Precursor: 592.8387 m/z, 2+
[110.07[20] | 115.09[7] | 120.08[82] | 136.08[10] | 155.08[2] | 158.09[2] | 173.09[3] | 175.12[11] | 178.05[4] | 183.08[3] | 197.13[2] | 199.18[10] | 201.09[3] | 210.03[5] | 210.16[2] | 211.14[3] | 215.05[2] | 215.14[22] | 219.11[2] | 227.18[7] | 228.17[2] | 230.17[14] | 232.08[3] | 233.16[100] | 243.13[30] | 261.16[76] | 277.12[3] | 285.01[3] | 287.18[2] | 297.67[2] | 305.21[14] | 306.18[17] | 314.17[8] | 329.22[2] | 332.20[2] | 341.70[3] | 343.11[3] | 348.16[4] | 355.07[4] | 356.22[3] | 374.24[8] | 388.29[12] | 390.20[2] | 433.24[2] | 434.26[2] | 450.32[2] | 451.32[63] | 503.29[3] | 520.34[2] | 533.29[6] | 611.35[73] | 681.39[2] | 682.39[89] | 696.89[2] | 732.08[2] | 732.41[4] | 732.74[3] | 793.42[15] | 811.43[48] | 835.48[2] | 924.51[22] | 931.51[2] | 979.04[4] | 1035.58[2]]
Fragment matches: imm F = 120.08, internal EA-CO = 173.09, internal EA-H2O = 183.08, internal LL-CO = 199.18, internal EA = 201.09, internal LE-CO = 215.14, internal LL = 227.18, internal AC(+57.02) = 232.08, a2 = 233.16, internal LE = 243.13, b2 = 261.16, tag ion = 305.21, internal LEA = 314.17, internal LLE = 356.22, b3 = 374.24, y1 = 451.32, b4 = 503.29, y2 = 611.35, y3 = 682.39, y4-H2O = 793.42, y4 = 811.43, y5 = 924.51
Assignment: FLLEAC(+57.02)K(+304.21) (50%); else FLIEAC(+57.02)K(+304.21) (50%)
Precursor neutral mass: 1183.663 Da

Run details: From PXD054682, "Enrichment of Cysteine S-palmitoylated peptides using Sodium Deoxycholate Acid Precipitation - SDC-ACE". The study covers Acyrthosiphon pisum and Mus musculus. Sample details: material: tissue membrane protein fraction (pooled TMT mix of six tissues); tmt channels: kidney, heart, brain, liver, brown adipose tissue, white adipose tissue (2 replicates each), tissue mixture; extract: SDC-ACE enriched de-palmitoylated peptides; method: TMTpro labelling, high pH RP fractionation, Orbitrap Exploris 480, HCD; fraction: high pH fraction 04. The protein sample was treated with trypsin for digestion. The technique used to fragment the peptides was HCD.